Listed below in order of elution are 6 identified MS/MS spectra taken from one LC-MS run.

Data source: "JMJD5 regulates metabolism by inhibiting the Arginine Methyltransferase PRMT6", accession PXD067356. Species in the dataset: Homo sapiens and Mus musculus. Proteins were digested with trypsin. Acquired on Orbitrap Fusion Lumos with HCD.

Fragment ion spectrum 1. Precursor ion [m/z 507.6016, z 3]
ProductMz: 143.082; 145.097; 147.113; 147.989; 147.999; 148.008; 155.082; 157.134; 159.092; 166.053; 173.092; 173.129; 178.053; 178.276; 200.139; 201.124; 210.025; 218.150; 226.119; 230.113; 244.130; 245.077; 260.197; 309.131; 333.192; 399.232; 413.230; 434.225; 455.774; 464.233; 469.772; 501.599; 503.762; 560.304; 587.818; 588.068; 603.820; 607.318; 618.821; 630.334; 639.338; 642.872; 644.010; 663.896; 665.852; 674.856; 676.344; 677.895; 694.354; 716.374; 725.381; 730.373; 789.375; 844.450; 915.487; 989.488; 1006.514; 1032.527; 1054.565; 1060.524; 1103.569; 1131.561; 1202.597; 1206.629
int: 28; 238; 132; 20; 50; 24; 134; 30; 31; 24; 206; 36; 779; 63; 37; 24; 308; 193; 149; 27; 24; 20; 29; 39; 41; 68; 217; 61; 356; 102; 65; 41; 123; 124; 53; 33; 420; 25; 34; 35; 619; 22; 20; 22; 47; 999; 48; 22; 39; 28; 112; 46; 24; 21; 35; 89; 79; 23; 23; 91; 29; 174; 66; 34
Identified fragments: 147.11 y1; 218.15 y2; 434.23 y4; 1006.51 y9; 503.76 y9^2; 560.30 y10^2; 1206.63 y11; 603.82 y11^2; 639.34 y12^2; 674.86 y13^2; 725.38 y14^2; 173.09 b2; 244.13 b3; 200.14 y2-H2O; 201.12 y2-NH3; 989.49 y9-NH3; 630.33 y12-H2O^2; 665.85 y13-H2O^2; 716.37 y14-H2O^2; 155.08 b2-H2O; 226.12 b3-H2O; 145.10 a2; 501.60 precursor-H2O^3; 143.08 int(AA); 230.11 int(AAS); 399.23 int(RIE)
Likeliest peptide: ATAASLSSRIESEAK (99%)

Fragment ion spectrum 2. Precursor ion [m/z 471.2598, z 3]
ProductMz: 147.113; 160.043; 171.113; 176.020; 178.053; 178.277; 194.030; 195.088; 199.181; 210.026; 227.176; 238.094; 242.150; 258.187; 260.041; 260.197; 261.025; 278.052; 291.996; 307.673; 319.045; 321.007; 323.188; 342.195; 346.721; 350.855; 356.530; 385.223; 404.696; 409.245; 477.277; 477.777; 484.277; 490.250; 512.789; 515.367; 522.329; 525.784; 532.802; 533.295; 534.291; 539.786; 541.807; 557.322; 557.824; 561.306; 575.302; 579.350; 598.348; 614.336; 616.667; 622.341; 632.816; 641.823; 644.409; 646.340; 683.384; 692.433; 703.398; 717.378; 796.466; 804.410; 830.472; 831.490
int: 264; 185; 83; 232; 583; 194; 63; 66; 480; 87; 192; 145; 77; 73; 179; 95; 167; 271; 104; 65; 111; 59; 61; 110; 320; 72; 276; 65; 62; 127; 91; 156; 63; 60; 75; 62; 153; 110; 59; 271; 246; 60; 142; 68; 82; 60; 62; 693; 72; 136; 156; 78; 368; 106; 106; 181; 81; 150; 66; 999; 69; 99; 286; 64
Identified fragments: 147.11 y1; 477.28 y4; 614.34 y5; 307.67 y5^2; 477.78 y8^2; 541.81 y9^2; 598.35 y10^2; 532.80 y9-H2O^2; 533.30 y9-NH3^2
Likeliest peptide: ESLQNLLHSSRK (90%)

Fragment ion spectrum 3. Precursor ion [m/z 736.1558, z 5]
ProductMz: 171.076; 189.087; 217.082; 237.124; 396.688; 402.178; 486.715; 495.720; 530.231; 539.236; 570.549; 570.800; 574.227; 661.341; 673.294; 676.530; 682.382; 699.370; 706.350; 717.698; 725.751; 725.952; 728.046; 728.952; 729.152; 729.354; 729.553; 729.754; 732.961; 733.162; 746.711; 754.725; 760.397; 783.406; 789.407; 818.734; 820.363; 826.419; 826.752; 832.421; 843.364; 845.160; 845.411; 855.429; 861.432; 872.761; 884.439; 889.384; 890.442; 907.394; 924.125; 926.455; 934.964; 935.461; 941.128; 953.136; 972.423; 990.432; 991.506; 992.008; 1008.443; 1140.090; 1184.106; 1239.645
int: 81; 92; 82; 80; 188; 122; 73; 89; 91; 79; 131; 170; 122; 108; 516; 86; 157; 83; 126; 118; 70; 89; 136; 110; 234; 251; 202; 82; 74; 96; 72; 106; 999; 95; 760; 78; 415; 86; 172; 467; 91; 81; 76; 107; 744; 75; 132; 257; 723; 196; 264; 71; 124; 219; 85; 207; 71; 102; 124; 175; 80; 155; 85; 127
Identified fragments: 682.38 y11^2; 783.41 y13^2; 934.96 y16^2; 991.51 y17^2; 661.34 y17^3; 728.05 y19^3; 1140.09 y20^2; 760.40 y20^3; 789.41 y21^3; 832.42 y22^3; 861.43 y23^3; 890.44 y24^3; 924.13 y25^3; 953.14 y26^3; 402.18 b3; 574.23 b5; 673.29 b6; 820.36 b7; 907.39 b8; 1008.44 b9; 926.46 y16-NH3^2; 889.38 b8-H2O; 990.43 b9-H2O; 495.72 b9-H2O^2; 539.24 b10-H2O^2; 237.12 a2; 171.08 int(ST-H2O); 189.09 int(ST); 217.08 int(SE); 935.46 y16^2+i; 992.01 y17^2+i
Likeliest peptide: TYHGDVFSTSSESPSIISSESDFRQVRRSEASK (90%)

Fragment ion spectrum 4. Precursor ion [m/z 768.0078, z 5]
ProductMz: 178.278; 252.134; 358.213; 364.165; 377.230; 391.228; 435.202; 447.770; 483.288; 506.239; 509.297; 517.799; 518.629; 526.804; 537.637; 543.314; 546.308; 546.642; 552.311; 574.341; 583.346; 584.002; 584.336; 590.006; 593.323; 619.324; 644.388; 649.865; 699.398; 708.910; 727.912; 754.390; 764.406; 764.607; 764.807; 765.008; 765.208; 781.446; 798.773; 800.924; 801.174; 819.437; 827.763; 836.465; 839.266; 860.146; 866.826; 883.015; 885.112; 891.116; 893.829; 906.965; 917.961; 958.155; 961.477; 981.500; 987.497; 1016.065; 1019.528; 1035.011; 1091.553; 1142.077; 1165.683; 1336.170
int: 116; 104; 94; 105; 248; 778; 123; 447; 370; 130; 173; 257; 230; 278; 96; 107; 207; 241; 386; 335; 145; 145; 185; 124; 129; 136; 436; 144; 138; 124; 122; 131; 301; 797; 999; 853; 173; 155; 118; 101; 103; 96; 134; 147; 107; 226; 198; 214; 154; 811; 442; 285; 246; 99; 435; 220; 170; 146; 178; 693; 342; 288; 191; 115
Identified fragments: 364.17 y3; 435.20 y4; 506.24 y5; 619.32 y6; 819.44 y8; 917.96 y17^2; 961.48 y18^2; 1035.01 y19^2; 1091.55 y20^2; 1142.08 y21^2; 1336.17 y25^2; 891.12 y25^3; 981.50 y28^3; 644.39 b5; 781.45 b6; 391.23 b6^2; 447.77 b7^2; 483.29 b8^2; 526.80 b9^2; 1165.68 b10; 583.35 b10^2; 708.91 b13^2; 518.63 b14^3; 552.31 b15^3; 590.01 b16^3; 517.80 b9-H2O^2; 574.34 b10-H2O^2; 764.41 precursor-H2O^5; 764.61 precursor-NH3^5; 252.13 int(PPG); 764.81 precursor-NH3^5+i; 765.01 precursor-NH3^5+2i; 765.21 precursor-NH3^5+3i
Likeliest peptide: RLFNLHLASLPPGHTLFSGISDRMLQDTVLAAGC[Carbamidomethyl]K (99%)

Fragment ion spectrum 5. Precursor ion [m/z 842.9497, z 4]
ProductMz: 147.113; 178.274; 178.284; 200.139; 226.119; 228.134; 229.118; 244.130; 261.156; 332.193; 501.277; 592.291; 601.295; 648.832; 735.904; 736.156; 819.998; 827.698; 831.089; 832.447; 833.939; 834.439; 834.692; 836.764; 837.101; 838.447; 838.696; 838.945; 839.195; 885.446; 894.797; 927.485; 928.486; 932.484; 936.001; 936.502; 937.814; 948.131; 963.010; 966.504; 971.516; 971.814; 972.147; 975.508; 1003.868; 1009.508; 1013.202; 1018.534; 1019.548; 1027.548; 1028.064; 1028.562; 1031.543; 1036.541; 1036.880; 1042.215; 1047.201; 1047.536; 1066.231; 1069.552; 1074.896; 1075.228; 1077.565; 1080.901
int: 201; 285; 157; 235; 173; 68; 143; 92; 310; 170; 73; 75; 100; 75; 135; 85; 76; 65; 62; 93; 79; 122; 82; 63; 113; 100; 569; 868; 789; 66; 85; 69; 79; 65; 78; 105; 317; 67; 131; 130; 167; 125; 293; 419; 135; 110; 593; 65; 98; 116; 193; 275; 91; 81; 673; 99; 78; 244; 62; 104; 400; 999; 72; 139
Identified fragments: 147.11 y1; 261.16 y2; 332.19 y3; 936.00 y17^2; 971.52 y18^2; 1028.06 y19^2; 228.13 b2; 885.45 b8; 601.30 b11^2; 1077.57 b20^2; 894.80 b25^3; 937.81 b26^3; 975.51 b27^3; 1013.20 b28^3; 1036.88 b29^3; 1074.90 b30^3; 244.13 y2-NH3; 927.49 y17-NH3^2; 963.01 y18-NH3^2; 1019.55 y19-NH3^2; 592.29 b11-H2O^2; 648.83 b12-H2O^2; 200.14 a2; 838.45 precursor-H2O^4; 838.70 precursor-NH3^4; 229.12 int(VE); 838.95 precursor-NH3^4+i; 839.20 precursor-NH3^4+2i; 936.50 y17^2+i; 1028.56 y19^2+i; 1075.23 b30^3+i
Likeliest peptide: NLSDRLGESQTLLAAAVERERAATEELLANK (90%)

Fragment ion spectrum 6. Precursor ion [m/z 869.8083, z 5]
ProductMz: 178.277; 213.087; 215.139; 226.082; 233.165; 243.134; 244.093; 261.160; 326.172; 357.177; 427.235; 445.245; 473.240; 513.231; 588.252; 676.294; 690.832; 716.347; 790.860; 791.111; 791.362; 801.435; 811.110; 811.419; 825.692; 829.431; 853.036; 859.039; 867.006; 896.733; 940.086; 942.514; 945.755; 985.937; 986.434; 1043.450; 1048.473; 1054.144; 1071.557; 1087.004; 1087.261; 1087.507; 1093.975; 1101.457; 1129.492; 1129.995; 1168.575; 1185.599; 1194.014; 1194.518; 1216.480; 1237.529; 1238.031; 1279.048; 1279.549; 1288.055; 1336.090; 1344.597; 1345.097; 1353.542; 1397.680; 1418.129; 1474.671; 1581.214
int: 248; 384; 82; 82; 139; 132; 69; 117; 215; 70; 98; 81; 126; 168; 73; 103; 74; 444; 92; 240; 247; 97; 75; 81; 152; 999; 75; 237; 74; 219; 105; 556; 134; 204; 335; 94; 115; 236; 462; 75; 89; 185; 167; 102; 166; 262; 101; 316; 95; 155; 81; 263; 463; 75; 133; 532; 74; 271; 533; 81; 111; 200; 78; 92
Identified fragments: 513.23 y4; 676.29 y5; 986.43 y7; 1101.46 y8; 1216.48 y9; 1353.54 y10; 985.94 y15^2; 1043.45 y16^2; 1093.98 y17^2; 1129.49 y18^2; 1194.01 y19^2; 1237.53 y20^2; 1288.06 y21^2; 859.04 y21^3; 1344.60 y22^2; 896.73 y22^3; 1418.13 y23^2; 945.76 y23^3; 1474.67 y24^2; 1054.14 y26^3; 716.35 b6; 829.43 b7; 942.51 b8; 1071.56 b9; 1185.60 b10; 1397.68 b12; 243.13 y2-H2O; 1279.05 y21-H2O^2; 1279.55 y21-NH3^2; 1336.09 y22-NH3^2; 811.42 b7-H2O; 1168.58 b10-NH3; 690.83 b12-NH3^2; 801.44 a7; 1087.00 precursor^4; 213.09 int(PD); 215.14 int(LT); 226.08 int(EN-H2O); 233.17 int(LF-CO); 244.09 int(EN); 261.16 int(LF); 326.17 int(PDL); 357.18 int(LEN); 473.24 int(PDLF); 1087.26 precursor^4+i; 1087.51 precursor^4+2i; 1130.00 y18^2+i; 1194.52 y19^2+i; 1238.03 y20^2+i; 1345.10 y22^2+i
Likeliest peptide: KLSEEEILENPDLFLTSEATDYGRQLHDDYFYHDEL (99%)